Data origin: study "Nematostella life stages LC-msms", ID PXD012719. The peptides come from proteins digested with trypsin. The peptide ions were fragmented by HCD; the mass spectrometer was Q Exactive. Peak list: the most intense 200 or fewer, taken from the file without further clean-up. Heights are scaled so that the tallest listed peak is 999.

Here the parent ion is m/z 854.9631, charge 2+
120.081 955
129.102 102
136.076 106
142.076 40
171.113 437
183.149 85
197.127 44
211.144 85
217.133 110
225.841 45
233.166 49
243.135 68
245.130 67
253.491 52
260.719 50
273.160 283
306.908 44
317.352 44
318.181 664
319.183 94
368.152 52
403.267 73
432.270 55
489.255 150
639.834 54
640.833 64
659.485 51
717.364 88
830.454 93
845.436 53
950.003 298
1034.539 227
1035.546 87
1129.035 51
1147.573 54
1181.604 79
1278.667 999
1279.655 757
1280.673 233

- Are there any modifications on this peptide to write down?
  No modification to report.

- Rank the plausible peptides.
  VAFLPFGFLIDQWR
Confidence: very strong
Other contenders: none found

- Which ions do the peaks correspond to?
    489.26 y3
  717.36 y5
  830.45 y6
  1034.54 y8
  1181.60 y9
  1278.67 y10
  639.83 y10++
  171.11 b2
  318.18 b3
  183.15 internal LP-CO
  211.14 internal LP
  217.13 internal PF-CO
  245.13 internal PF
  120.08 F immonium
  319.18 b3 iso1
  1035.55 y8 iso1